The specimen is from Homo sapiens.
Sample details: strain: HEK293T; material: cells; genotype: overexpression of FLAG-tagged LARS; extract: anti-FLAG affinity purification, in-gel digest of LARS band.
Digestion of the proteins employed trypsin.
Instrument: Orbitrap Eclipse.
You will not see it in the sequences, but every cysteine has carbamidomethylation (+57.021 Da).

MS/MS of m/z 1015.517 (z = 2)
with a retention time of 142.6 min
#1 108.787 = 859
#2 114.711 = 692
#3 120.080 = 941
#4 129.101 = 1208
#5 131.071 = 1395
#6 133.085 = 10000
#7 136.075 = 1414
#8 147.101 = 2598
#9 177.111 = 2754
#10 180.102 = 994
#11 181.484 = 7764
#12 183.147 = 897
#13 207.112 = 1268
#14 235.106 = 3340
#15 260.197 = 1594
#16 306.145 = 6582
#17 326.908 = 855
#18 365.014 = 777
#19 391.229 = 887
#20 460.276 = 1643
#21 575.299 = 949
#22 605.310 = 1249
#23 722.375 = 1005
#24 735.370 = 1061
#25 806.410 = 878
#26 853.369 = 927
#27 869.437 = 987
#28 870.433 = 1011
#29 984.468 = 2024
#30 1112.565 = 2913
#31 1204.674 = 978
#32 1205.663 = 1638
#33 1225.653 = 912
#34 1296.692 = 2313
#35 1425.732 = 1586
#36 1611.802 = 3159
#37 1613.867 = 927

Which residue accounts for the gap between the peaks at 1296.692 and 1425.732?
Between the peaks lies a gap of 129.040, matching glutamate (E), for which the residue mass is 129.043.

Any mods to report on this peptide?
No, none.

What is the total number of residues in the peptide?
Length: 17 residues.

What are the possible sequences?
* AYAIWEAIKDFFDAEIK - 99%

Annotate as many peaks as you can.
* 306.145 = b3
* 235.106 = b2
* 1611.802 = y13
* 1112.565 = y9
* 1296.692 = y11
* 984.468 = y8
* 460.276 = y4
* 260.197 = y2
* 1425.732 = y12
* 136.075 = imm(Y)
* 207.112 = a2
* 605.310 = b5
* 129.101 = y1-H2O
* 870.433 = y7 M+1
* 722.375 = y6
* 869.437 = y7
* 575.299 = y5
* 120.080 = imm(F)
* 1225.653 = y10
* 806.410 = y13²⁺

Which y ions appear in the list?
y2, y4, y5, y6, y7, y8, y9, y10, y11, y12 and y13.

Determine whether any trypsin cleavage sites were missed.
The chain stayed uncut after K9, which makes 1.

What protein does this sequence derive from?
Bifunctional glutamate/proline--tRNA ligase (EPRS1, P07814), residues 1053 to 1069.

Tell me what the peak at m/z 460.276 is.
m/z 460.276: y4, the last 4 residues (AEIK), charge 1+.